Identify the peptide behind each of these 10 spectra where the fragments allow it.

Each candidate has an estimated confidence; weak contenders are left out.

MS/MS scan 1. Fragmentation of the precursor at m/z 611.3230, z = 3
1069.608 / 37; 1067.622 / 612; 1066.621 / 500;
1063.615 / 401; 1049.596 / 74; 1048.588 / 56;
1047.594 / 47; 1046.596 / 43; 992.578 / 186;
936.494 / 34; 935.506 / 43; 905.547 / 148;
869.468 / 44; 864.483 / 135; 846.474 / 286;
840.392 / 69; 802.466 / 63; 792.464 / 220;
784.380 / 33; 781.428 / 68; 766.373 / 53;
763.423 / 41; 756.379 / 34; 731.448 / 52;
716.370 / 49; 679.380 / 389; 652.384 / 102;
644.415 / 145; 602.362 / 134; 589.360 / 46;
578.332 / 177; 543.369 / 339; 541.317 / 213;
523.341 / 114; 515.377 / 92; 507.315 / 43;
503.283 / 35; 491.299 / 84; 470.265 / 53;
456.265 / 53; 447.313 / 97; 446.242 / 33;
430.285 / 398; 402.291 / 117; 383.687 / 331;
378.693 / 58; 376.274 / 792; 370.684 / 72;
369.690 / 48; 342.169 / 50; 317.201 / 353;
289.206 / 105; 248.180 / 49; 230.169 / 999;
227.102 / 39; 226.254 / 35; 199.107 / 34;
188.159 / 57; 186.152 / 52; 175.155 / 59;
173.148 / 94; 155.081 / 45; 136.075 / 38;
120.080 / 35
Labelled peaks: tag ion = 230.169, y1+ = 376.274, a1+ = 317.201, b5-H2O++ = 383.687, y2+ = 523.341, y3+ = 652.384, y4+ = 781.428, y7+ = 1048.588, b5-H2O+ = 766.373, b4++ = 342.169, y6+ = 935.506, y4-H2O+ = 763.423, imm. F = 120.080, a5+ = 756.379, b5+ = 784.380
Peptide: (tmt)-DH(cam)SGTLGPEEFK(tmt) (medium, 70%)

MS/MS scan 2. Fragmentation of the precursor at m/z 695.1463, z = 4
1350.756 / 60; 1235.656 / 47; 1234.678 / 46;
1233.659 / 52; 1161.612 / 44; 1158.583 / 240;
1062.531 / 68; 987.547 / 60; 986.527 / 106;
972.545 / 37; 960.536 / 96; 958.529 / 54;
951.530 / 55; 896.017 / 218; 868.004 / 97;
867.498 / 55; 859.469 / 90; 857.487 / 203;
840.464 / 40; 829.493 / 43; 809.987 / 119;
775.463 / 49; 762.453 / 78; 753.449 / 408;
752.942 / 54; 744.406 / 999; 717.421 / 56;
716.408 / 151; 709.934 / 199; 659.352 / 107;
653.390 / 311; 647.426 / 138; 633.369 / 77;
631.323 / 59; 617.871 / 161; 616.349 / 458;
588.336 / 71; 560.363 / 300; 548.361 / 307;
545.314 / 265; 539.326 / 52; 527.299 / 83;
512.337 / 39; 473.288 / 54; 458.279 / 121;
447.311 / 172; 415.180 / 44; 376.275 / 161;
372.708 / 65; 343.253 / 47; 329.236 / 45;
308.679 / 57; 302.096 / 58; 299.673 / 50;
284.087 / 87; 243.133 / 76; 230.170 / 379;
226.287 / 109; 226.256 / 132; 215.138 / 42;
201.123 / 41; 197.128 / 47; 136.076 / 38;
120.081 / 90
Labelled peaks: b5+ = 744.406, b4+ = 616.349, y10++ = 753.449, tag ion = 230.170, y8++ = 653.390, y3+ = 548.361, y6++ = 560.363, b3+ = 545.314, b9+ = 1158.583, y13++ = 896.017, b6+ = 857.487, y9++ = 709.934, y2+ = 447.311, y7++ = 617.871, y1+ = 376.275, a5+ = 716.408, y4+ = 647.426, b2+ = 458.279, y11++ = 809.987, ADK(tmt)D internal = 659.352, b7+ = 986.527, y12++ isotope = 868.004, y14++ = 960.536, EGD-H2O internal = 284.087, b3-H2O+ = 527.299, y5+ = 762.453, LE internal = 243.133, EGD internal = 302.096, y12++ = 867.498, y14-H2O++ = 951.530, DK(tmt) internal = 473.288, b1+ = 343.253, LEGD internal = 415.180, a6+ = 829.493, LE-CO internal = 215.138, LS internal = 201.123, b6-NH3+ = 840.464
Peptide: (tmt)-LDSAQLEGDLSLADK(tmt)DVTAK(tmt) via the M+1 peak (high, 99%)
Elemental formula: C112[13C]12H209N26[15N]3O41
Backbone bonds with an ion: 19 of 19
Protein's organism: Homo sapiens

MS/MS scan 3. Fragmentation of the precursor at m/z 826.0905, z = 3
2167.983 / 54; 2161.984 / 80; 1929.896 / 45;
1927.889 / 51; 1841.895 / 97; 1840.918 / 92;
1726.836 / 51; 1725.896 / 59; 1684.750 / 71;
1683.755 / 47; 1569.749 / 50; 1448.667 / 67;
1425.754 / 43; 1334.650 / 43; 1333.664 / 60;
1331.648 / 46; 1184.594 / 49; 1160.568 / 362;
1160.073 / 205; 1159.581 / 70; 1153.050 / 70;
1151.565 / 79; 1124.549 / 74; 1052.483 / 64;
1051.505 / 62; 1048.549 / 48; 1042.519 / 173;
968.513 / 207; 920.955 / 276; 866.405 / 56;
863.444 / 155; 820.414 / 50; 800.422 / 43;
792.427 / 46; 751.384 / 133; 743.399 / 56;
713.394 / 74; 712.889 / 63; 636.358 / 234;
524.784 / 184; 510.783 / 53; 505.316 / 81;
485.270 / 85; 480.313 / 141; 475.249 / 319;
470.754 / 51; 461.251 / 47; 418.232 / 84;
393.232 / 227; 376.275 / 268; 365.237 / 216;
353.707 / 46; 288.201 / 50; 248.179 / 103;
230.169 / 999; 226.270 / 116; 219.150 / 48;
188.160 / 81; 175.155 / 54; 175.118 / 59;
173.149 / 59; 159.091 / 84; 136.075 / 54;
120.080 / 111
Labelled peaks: tag ion = 230.169, b13++ = 920.955, y1+ = 376.275, y3+ = 636.358, b1+ = 393.232, a1+ = 365.237, y15++ = 1042.519, b12++ = 863.444, y4+ = 751.384, b13+ = 1840.918, imm. W = 159.091, y2+ = 505.316, b10++ isotope = 713.394, y6+ = 1052.483, b10++ = 712.889, b12+ = 1725.896, y5+ = 866.405, imm. Y = 136.075, y12-H2O+ = 1726.836, prec-NH3+++ = 820.414
Peptide: (tmt)-YPIEH(cam)GIITNWDDMEK(tmt) (low, 40%)

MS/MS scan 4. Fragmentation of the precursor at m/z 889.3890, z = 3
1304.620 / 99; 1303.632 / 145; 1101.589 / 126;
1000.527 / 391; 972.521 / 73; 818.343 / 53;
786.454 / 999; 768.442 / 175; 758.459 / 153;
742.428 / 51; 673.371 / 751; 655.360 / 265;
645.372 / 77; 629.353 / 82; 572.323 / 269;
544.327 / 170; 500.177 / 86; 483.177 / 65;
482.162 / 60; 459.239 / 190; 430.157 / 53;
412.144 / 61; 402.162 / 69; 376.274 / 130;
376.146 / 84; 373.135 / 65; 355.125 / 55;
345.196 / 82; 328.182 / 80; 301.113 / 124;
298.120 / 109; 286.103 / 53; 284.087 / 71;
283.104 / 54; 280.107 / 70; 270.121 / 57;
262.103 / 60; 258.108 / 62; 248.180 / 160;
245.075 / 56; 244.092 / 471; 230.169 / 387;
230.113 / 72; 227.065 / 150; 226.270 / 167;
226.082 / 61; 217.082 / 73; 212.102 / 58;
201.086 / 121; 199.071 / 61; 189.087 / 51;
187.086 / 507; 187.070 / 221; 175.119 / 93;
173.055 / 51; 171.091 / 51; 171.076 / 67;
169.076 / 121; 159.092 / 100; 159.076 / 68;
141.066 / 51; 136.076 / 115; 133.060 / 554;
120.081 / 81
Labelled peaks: b5+ = 786.454, b4+ = 673.371, y1+ = 133.060, y2-H2O+ = 244.092, tag ion = 230.169, b3+ = 572.323, b4-H2O+ = 655.360, GE internal = 187.070, b2+ = 459.239, b5-H2O+ = 768.442, a3+ = 544.327, a5+ = 758.459, b9+ = 1303.632, y3-H2O+ = 301.113, EA internal = 201.086, imm. W = 159.092, y4+ = 376.146, b1+ = 345.196, a4+ = 645.372, T(fo)S internal = 217.082, TQ internal = 230.113, DTQG internal = 402.162, GE-CO internal = 159.076, GDEA internal = 373.135, EAG internal = 258.108, T(fo)S-H2O internal = 199.071, y2+ = 262.103, TQ-H2O internal = 212.102, y2-NH3+ = 245.075, QGDE internal = 430.157, GD internal = 173.055, T(fo)S-CO internal = 189.087
Peptide: (tmt)-DNLTLWT(fo)SDTQGDEAEAGEGGEN (low, 55%) or (tmt)-DNLTLWTS(fo)DTQGDEAEAGEGGEN (very low, 20%)
The doubt is over which residue is modified.

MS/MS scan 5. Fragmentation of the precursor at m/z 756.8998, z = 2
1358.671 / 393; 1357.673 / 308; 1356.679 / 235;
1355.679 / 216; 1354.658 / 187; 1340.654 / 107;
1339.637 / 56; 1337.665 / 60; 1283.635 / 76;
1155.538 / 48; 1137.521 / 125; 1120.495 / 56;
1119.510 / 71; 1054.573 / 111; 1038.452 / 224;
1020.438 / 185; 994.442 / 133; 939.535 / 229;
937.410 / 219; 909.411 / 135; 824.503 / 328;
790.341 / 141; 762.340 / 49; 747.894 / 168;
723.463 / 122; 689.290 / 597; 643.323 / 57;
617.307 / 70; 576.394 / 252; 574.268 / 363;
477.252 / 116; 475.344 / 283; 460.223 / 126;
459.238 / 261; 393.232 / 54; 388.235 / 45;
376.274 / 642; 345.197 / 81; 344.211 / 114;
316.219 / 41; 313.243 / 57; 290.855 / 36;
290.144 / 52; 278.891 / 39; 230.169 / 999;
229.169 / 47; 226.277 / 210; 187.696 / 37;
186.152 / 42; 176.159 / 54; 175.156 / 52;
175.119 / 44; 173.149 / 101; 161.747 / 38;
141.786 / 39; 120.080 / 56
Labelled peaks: tag ion = 230.169, y1+ = 376.274, b4+ = 689.290, b3+ = 574.268, y5+ = 824.503, y2+ = 475.344, b2+ = 459.238, y3+ = 576.394, y6+ = 939.535, b7+ = 1038.452, b6+ = 937.410, b7-H2O+ = 1020.438, prec-H2O++ = 747.894, b5+ = 790.341, a6+ = 909.411, b8+ = 1137.521, y4+ = 723.463, b1+ = 344.211, y7+ = 1054.573, b8-H2O+ = 1119.510, imm. F = 120.080, b8-NH3+ = 1120.495, a1+ = 316.219
Peptide: (tmt)-NDN(deam)DTFTVK(tmt) (fairly high, 90%) or (tmt)-N(deam)DNDTFTVK(tmt) (very low, 10%)
The doubt is over which residue is modified.
Elemental formula: C60[13C]8H107N13[15N]2O23
Backbone bonds with an ion: 8 of 8

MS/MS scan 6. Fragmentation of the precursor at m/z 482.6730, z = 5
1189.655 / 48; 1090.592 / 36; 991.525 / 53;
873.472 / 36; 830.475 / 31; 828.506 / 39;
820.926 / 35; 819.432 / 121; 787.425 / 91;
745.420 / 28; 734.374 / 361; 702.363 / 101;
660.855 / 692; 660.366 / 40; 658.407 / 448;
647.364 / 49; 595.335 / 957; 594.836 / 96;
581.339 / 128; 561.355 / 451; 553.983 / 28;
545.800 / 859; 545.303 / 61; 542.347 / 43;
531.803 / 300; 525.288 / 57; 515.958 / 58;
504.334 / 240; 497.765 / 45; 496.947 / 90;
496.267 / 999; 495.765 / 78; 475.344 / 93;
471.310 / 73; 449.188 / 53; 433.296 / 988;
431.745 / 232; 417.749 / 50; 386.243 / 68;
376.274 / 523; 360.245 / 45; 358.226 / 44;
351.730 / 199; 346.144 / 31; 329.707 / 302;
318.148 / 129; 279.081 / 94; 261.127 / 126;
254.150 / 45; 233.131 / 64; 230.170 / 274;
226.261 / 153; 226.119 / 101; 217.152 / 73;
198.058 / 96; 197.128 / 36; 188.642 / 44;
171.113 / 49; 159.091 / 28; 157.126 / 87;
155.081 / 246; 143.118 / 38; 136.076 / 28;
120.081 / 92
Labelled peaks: b4++ = 496.267, y2+ = 433.296, b6++ = 595.335, b5++ = 545.800, b7++ = 660.855, y1+ = 376.274, y4+ = 561.355, y5+ = 658.407, b8++ = 734.374, y5++ = 329.707, tag ion = 230.170, PG internal = 155.081, y3+ = 504.334, b3++ = 431.745, b2++ = 351.730, M(ox)IG internal = 318.148, M(ox)I internal = 261.127, b10++ = 819.432, PGA internal = 226.119, MM(ox) internal = 279.081, y2++ = 217.152, M(ox)I-CO internal = 233.131, MM(ox)IG internal = 449.188, b4+ = 991.525, IG internal = 171.113, b6+ = 1189.655, y1++ = 188.642, y7+ = 828.506, IG-CO internal = 143.118, b5+ = 1090.592
Peptide: (tmt)-K(tmt)DC(cam)EVVMM(ox)IGLPGAGK(tmt) via the M+1 peak (fairly high, 95%)
Elemental formula: C96[13C]12H185N22[15N]3O29S3
Backbone bonds with an ion: 14 of 15
Protein's organism: Homo sapiens

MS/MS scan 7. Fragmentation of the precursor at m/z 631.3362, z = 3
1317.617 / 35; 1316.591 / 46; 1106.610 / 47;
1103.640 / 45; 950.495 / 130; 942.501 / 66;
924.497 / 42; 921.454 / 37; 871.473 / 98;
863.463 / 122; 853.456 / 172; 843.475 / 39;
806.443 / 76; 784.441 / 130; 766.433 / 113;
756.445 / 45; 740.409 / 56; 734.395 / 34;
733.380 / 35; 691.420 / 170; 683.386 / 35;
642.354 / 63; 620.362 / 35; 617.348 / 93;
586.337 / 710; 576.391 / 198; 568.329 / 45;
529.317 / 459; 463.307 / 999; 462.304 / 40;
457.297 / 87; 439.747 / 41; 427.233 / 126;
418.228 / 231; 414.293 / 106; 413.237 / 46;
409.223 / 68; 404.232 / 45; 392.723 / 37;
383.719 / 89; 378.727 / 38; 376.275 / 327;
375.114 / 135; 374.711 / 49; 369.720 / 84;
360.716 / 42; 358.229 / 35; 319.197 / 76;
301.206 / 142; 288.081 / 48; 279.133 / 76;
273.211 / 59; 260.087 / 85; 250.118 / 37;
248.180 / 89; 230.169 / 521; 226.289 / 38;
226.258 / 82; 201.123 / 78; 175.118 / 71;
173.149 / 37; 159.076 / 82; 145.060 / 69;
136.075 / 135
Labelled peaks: y2+ = 463.307, b4+ = 586.337, tag ion = 230.169, b3+ = 529.317, y1+ = 376.275, y3+ = 576.391, b7-H2O+ = 853.456, y4+ = 691.420, b1+ = 301.206, SGDD internal = 375.114, y7+ = 950.495, b6+ = 784.441, y6+ = 863.463, b6-H2O+ = 766.433, b2+ = 414.293, b7+ = 871.473, SGD internal = 260.087, SA internal = 159.076, IS internal = 201.123, y5+ = 806.443, SG internal = 145.060, b8+ = 942.501, a1+ = 273.211, GDD internal = 288.081, a6+ = 756.445, b4-H2O+ = 568.329, b8-H2O+ = 924.497, a7+ = 843.475, b5+ = 683.386
Peptide: (tmt)-AIN(deam)GPTSASGDDISK(tmt) (high, 99%)
Elemental formula: C74[13C]8H136N18[15N]2O30
Backbone bonds with an ion: 14 of 14
Protein's organism: Homo sapiens

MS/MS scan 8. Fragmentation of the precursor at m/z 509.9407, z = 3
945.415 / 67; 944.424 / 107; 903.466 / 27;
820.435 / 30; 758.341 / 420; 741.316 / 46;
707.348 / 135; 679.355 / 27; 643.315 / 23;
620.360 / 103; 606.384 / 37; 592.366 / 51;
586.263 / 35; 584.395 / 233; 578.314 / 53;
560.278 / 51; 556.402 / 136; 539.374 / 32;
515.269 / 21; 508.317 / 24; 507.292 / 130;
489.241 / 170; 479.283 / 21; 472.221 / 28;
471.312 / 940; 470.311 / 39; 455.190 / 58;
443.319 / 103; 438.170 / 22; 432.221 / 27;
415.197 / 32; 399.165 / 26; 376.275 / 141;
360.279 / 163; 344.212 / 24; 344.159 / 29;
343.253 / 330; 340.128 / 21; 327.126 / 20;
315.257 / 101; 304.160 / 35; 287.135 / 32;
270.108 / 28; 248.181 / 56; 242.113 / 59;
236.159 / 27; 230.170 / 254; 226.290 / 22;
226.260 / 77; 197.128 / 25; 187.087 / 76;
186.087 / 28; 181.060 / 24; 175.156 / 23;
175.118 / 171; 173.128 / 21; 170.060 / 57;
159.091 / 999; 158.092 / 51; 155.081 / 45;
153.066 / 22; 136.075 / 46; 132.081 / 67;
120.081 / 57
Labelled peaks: imm. W = 159.091, b2+ = 471.312, y7+ = 758.341, b1+ = 343.253, tag ion = 230.170, b3+ = 584.395, y1+ = 175.118, y4+ = 489.241, a3+ = 556.402, y8+ = 944.424, a2+ = 443.319, a1+ = 315.257, y5+ = 560.278, y1-NH3+ = 158.092, y7-NH3+ = 741.316, T(-h2o)A internal = 155.081, y2+ = 304.160, y3-NH3+ = 415.197, y2-NH3+ = 287.135, DT(-h2o)A internal = 270.108, GQ internal = 186.087, y3+ = 432.221, y6+ = 643.315, DT(-h2o)AG internal = 327.126
Peptide: (tmt)-LQIWDT(-h2o)AGQER (medium, 70%) or (tmt)-LQIWD(-h2o)TAGQER (very low, 10%) or (tmt)-IQIWDT(-h2o)AGQER (very low, 5%)

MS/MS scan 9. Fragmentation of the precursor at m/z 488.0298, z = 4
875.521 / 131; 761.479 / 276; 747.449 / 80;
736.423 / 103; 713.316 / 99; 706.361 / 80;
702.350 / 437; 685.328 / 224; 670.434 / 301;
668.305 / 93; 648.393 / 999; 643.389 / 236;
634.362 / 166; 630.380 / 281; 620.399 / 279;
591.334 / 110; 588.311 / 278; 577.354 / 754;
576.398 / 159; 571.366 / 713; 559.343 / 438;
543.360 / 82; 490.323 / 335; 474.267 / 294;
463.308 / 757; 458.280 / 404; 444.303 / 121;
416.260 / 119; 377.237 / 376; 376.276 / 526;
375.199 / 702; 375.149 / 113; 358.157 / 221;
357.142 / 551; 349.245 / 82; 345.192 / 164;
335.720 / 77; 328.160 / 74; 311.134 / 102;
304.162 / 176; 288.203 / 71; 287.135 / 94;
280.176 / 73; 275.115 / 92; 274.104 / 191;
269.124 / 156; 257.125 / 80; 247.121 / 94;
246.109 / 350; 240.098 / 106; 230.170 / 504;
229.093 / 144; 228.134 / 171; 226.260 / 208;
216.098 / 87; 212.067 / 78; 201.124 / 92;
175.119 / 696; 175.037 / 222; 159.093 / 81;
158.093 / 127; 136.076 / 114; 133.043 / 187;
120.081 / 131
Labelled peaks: y2+ = 463.308, b3+ = 571.366, y1+ = 376.276, tag ion = 230.170, b2+ = 458.280, b4+ = 670.434, imm. C(cam) = 133.043, y10++++ = 345.192, y3+ = 576.398, QAS-H2O internal = 269.124, y4+ = 736.423, QAS internal = 287.135, QQA internal = 328.160
Peptide: (tmt)-DLLVQQASQC(cam)LSK(tmt) via the M+1 peak (high, 99%)
Elemental formula: C78[13C]8H148N20[15N]2O26S
Backbone bonds with an ion: 7 of 12
Protein's organism: Homo sapiens

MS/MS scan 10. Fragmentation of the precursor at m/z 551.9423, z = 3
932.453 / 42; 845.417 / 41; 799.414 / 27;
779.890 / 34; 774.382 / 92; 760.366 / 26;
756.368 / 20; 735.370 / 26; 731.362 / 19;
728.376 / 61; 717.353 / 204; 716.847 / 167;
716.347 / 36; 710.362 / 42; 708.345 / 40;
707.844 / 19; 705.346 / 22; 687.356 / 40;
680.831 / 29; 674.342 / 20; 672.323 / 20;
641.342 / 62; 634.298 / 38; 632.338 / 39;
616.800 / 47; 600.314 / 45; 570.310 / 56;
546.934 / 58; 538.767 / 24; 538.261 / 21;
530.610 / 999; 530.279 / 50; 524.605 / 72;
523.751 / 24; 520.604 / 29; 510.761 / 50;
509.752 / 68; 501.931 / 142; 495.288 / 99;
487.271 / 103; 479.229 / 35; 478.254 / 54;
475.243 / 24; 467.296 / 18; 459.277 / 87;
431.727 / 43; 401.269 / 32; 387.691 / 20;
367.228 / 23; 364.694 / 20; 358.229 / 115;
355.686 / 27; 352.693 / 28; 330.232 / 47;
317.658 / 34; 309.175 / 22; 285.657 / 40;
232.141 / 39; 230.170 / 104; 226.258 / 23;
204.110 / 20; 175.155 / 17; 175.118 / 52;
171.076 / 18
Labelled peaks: prec-CH4SO+++ = 530.610, b1+ = 358.229, tag ion = 230.170, b2+ = 487.271, y7-NH3+ = 774.382, a2+ = 459.277, b4-CH4SO+ = 641.342, b5-CH4SO+ = 728.376, b3-CH4SO+ = 570.310, y1+ = 175.118, y10++ = 510.761, a1+ = 330.232, y5-NH3+ = 600.314, y8++ = 431.727, y6-NH3+ = 687.356, y2+ = 232.141, y6++ = 352.693, b6-CH4SO+ = 799.414, y9++ = 475.243, b4+ = 705.346, y5++ = 309.175, y7-NH3++ = 387.691
Peptide: (tmt)-QEM(ox)ASASSSQR(me)GR (fairly high, 85%)
Elemental formula: C61[13C]4H113N22[15N]O25S
Backbone bonds with an ion: 9 of 12

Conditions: The sample was sourced from Homo sapiens. Cell pellets lysed in SDT buffer, FASP trypsin digestion, TMT 6-plex labelling, high-pH reverse-phase fractionation, nanoLC C18 separation, Orbitrap data-dependent top10 HCD acquisition in positive mode. Recorded for this sample: strain: SaOS-2; material: osteosarcoma cells; tmt mix: MST4 overexpression and empty vector control, three replicates each. Protease: trypsin. Data were collected with HCD fragmentation on Orbitrap Fusion.